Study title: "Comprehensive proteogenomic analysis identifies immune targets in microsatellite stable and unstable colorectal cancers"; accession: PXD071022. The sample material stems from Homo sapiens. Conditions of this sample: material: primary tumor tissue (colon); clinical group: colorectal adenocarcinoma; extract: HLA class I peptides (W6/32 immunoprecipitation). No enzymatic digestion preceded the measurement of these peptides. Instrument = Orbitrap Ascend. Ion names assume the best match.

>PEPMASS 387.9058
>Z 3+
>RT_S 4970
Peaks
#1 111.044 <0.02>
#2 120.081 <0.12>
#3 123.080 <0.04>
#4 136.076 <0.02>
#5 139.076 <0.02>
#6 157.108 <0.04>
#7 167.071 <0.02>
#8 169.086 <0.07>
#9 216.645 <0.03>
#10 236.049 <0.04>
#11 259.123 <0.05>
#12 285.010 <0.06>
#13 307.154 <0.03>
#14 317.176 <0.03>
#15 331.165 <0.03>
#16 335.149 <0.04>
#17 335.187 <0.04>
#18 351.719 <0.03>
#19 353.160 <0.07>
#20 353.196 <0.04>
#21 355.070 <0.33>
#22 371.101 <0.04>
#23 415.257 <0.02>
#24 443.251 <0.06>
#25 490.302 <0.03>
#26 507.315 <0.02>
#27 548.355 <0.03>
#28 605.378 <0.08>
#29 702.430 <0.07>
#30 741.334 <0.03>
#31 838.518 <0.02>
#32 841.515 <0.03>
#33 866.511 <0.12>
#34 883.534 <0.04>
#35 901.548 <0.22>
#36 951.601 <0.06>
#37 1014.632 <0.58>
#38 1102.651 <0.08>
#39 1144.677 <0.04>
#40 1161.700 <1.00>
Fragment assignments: 548.355 [y4]; 605.378 [y5]; 702.430 [y6]; 351.719 [y6++]; 157.108 [b2++]; 883.534 [b7]; 443.251 [b3-NH3]; 866.511 [b7-NH3]; 490.302 [b8-NH3++]; 1161.700 [p]; 120.081 [immonium F]
Best match: RRFPGLRLF
Match probability: 0.99
Next best: none in contention
Elemental formula: C55H88N18O10
Calculated mass: 1160.6931 Da
Share of listed intensity explained: 43%
Cleavages seen: 5 of 8
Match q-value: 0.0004
From protein: Diacylglycerol kinase zeta (DGKZ, Q13574)
Residues: 43-51
Organism: Homo sapiens